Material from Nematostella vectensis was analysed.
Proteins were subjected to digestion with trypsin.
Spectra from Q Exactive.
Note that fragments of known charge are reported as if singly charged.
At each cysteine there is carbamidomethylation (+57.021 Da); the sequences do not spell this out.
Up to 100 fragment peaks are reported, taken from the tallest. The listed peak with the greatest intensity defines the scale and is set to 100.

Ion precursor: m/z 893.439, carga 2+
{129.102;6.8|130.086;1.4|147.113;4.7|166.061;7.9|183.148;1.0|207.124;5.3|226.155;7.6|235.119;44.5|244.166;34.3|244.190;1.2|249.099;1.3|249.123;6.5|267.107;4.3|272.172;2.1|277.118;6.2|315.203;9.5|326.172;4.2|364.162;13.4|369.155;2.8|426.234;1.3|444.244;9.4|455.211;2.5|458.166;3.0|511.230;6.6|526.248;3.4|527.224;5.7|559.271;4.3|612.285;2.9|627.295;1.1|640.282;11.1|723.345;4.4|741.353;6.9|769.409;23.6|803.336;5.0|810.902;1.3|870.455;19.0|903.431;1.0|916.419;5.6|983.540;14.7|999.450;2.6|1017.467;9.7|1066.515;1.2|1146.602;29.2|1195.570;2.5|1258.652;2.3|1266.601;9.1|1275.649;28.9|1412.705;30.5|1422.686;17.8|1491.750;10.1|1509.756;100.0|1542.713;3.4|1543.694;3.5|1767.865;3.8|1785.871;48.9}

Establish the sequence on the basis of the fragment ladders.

The 2+ precursor at m/z 893.439 corresponds to a neutral mass of 1784.863 Da.

The y-ion series, read from the C-terminus, with a start of 19.018 (water plus a proton):
y1 147.113: +128.095 = K
y2 244.166: +97.053 = P
y3 315.203: +71.037 = A
y4 444.244: +129.041 = E
y5 559.271: +115.027 = D
y7 769.409: +210.138 = a mass that would fit L/I + P
y8 870.455: +101.046 = T
y9 983.540: +113.085 = L/I
y10 1146.602: +163.062 = Y
y11 1275.649: +129.047 = E
y12 1412.705: +137.056 = H
y13 1509.756: +97.051 = P
End of the y ladder to MH+: 276.11 = a mass that would fit E + F

For the b series, read from the N-terminus and start from a proton (1.007):
b2 277.118: +276.111 = a mass that would fit E + F
b4 511.230: +234.112 = a mass that would fit A + Y, or F + S, or H + P
b6 803.336: +292.106 = a mass that would fit E + Y
b7 916.419: +113.083 = L/I
b8 1017.467: +101.048 = T
b ion 1542.713: +525.246 = a gap that this step does not resolve
What remains between the final b ion and the whole peptide (MH+, less water)? 225.15 = a mass that would fit K + P

The steps fix [276.111]PHEYLT[210.138]DEAPK, where a mass stands for residues that they leave open. Mass does not tell L from I, so L stands for either.

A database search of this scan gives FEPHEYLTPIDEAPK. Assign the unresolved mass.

FE weighs 276.111, for the gap of 276.111.
PI weighs 210.137, for the gap of 210.138.
Calculated mass 1784.862 Da; observed 1784.863 Da.

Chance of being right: 99%
Explained peaks: 147.113 = y1 | 244.166 = y2 | 315.203 = y3 | 444.244 = y4 | 559.271 = y5 | 769.409 = y7 | 870.455 = y8 | 983.540 = y9 | 1146.602 = y10 | 1275.649 = y11 | 1412.705 = y12 | 1509.756 = y13 | 277.118 = b2 | 511.230 = b4 | 803.336 = b6 | 916.419 = b7 | 1017.467 = b8 | 1542.713 = b13 | 129.102 = y1-H2O | 130.086 = y1-NH3 | 226.155 = y2-H2O | 426.234 = y4-H2O | 1491.750 = y13-H2O | 810.902 = y14-H2O²⁺ | 999.450 = b8-H2O | 249.123 = a2 | 1785.871 = parent | 207.124 = int. PH-CO | 235.119 = int. PH | 249.099 = int. HE-H2O | 267.107 = int. HE | 326.172 = int. PID | 364.162 = int. EPH | 455.211 = int. PIDE | 526.248 = int. PIDEA | 527.224 = int. PHEY | 741.353 = int. PHEYLT